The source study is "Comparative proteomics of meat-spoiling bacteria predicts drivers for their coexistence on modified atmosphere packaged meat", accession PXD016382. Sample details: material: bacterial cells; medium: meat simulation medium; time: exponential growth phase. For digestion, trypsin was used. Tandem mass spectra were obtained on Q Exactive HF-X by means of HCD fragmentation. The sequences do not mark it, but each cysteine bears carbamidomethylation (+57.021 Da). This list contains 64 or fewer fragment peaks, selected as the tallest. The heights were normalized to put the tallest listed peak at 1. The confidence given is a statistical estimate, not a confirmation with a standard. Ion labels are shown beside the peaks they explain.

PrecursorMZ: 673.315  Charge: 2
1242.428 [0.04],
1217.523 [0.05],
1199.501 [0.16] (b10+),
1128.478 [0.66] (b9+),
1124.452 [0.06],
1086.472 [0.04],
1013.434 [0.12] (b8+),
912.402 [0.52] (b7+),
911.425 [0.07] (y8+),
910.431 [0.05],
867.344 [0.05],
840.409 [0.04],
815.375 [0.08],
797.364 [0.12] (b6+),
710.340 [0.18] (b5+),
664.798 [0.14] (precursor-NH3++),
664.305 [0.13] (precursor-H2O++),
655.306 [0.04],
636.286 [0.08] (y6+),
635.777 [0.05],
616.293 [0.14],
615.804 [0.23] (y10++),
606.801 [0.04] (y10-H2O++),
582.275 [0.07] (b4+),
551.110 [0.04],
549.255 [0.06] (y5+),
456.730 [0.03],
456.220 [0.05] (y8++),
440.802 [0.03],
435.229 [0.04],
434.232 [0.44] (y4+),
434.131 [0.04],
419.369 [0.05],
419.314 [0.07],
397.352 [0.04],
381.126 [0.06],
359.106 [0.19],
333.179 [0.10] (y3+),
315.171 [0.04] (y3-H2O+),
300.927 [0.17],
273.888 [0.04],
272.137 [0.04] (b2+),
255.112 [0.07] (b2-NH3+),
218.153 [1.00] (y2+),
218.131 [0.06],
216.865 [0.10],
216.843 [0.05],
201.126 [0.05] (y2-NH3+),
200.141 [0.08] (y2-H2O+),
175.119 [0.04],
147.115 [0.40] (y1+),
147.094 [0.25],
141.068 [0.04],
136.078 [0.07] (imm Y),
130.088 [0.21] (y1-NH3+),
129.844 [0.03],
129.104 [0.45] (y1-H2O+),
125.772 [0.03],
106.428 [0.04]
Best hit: DRYFQSN[+0.9840]TDAK
Probability correct: 99%
Modified residues: deamidation on N7
Formula: C57H84N16O22
Explained intensity: 73%
Observed mass: 1344.615 Da